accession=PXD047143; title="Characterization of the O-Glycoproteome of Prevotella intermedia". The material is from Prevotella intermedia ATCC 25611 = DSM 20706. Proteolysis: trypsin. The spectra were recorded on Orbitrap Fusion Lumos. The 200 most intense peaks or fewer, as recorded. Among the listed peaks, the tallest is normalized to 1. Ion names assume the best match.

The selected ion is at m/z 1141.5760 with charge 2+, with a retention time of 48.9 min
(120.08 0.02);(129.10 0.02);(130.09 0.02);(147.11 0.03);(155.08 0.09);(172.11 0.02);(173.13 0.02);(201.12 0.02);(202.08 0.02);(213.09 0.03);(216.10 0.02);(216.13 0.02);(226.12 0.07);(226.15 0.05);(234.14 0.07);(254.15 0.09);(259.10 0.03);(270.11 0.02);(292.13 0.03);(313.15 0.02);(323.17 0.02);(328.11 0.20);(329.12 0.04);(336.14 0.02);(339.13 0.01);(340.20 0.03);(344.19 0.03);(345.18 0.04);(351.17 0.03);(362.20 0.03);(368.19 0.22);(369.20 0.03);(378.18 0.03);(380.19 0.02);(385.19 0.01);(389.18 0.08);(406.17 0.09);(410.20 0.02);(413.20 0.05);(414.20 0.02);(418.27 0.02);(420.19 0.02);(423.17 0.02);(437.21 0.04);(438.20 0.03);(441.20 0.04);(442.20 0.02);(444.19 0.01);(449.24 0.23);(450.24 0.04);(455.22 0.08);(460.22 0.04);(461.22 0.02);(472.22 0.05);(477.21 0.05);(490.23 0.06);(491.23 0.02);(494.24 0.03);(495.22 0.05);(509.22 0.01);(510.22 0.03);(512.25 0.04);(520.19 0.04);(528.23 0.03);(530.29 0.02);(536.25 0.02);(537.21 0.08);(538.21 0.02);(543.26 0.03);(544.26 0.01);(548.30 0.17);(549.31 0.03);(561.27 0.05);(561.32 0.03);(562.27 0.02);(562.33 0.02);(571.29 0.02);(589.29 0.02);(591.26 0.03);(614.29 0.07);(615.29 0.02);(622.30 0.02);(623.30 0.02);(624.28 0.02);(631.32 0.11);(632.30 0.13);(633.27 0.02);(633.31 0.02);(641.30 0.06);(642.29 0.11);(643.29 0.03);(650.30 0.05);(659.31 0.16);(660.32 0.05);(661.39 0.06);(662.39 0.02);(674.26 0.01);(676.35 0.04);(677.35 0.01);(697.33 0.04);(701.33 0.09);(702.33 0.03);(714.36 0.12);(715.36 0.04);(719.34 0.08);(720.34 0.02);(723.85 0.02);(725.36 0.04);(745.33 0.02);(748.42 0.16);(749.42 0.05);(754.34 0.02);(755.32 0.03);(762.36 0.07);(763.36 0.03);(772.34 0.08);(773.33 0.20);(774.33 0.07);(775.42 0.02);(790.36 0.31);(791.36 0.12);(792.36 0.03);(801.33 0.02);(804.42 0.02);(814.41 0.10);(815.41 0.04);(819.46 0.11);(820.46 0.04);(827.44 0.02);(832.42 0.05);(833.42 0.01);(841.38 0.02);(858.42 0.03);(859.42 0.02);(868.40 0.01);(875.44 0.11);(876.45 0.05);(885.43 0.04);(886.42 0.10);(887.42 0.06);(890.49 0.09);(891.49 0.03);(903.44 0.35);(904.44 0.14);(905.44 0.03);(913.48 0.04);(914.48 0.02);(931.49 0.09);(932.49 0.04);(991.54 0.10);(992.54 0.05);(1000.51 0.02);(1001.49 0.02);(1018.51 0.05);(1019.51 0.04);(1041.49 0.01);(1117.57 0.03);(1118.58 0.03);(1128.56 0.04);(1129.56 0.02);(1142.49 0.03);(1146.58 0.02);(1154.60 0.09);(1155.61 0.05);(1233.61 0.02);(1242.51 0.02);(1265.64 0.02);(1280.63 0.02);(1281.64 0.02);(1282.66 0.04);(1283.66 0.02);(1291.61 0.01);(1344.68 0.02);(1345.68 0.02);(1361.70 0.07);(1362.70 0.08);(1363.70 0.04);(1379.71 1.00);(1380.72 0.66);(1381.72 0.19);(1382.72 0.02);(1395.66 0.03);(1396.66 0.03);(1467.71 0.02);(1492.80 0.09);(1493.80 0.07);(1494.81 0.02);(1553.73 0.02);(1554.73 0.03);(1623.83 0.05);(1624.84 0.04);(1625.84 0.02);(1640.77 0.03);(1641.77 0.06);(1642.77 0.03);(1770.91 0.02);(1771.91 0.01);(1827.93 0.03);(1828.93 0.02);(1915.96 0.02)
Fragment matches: 1379.71 is y13, 1380.72 is y13 M+1, 903.44 is b9, 790.36 is b8, 449.24 is y4, 368.19 is b4, 773.33 is b8-NH3, 1381.72 is y13 M+2, 548.30 is y5, 659.31 is b7, 748.42 is y7, 904.44 is b9 M+1, 632.30 is internal-PQYTAA, 791.36 is b8 M+1, 875.44 is a9, 642.29 is b7-NH3, 819.46 is y8, 631.32 is a7, 886.42 is b9-NH3, 991.54 is y10, 155.08 is b2, 1492.80 is y14, 1154.60 is y11, 254.15 is b3, 890.49 is y9, 406.17 is internal-NSGF, 1362.70 is y13-NH3, 772.34 is b8-H2O, 455.22 is b5, 389.18 is internal-PQY, 1493.80 is y14 M+1, 234.14 is y2, 1361.70 is y13-H2O, 774.33 is b8-NH3 M+1, 226.12 is internal-PQ, 762.36 is a8, 661.39 is y6, 490.23 is internal-PQYT, 641.30 is b7-H2O, 887.42 is b9-NH3 M+1, 876.45 is a9 M+1, 561.27 is internal-PQYTA, 495.22 is b6-NH3, 749.42 is y7 M+1, 660.32 is b7 M+1, 1155.61 is y11 M+1, 1623.83 is y15, 226.15 is a3, 992.54 is y10 M+1, 512.25 is b6, 1363.70 is y13-NH3 M+1, 820.46 is y8 M+1, 1624.84 is y15 M+1, 1282.66 is y12, 450.24 is y4 M+1, 885.43 is b9-H2O, 345.18 is y3-NH3, 437.21 is b5-H2O, 1128.56 is b11, 905.44 is b9 M+2, 643.29 is b7-NH3 M+1, 147.11 is y1, 292.13 is internal-QY, 763.36 is a8 M+1, 259.10 is internal-NSG, 344.19 is y3-H2O, 369.20 is b4 M+1, 438.20 is b5-NH3, 362.20 is y3, 494.24 is b6-H2O, 792.36 is b8 M+2, 340.20 is a4, 351.17 is b4-NH3, 891.49 is y9 M+1, 549.31 is y5 M+1, 1827.93 is y17, 202.08 is internal-NS, 633.31 is internal-PQYTAA M+1, 423.17 is internal-SGFM, 1494.81 is y14 M+2, 216.10 is internal-SQ, 173.13 is internal-SI-CO, 1828.93 is y17 M+1, 1129.56 is b11 M+1, 120.08 is imm(F), 129.10 is y1-H2O, 1382.72 is y13 M+3, 562.27 is internal-PQYTA M+1, 1265.64 is y12-NH3, 530.29 is y5-H2O, 662.39 is y6 M+1, 491.23 is internal-PQYT M+1, 216.13 is y2-H2O, 130.09 is y1-NH3, 201.12 is internal-SI, 1625.84 is y15 M+2, 1283.66 is y12 M+1, 1770.91 is y16, 336.14 is internal-GFM, 1291.61 is b12, 1771.91 is y16 M+1
Likeliest peptide: PGVNSGFMIPQYTAASIVSQSK [confident, 99%]
Elemental formula: C101H160N26O32S
Calculated mass: 2281.1413 Da
Precursor error: -1.7 ppm
Share of listed intensity explained: 71%
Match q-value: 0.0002
Order not shown by the fragments: P1-G2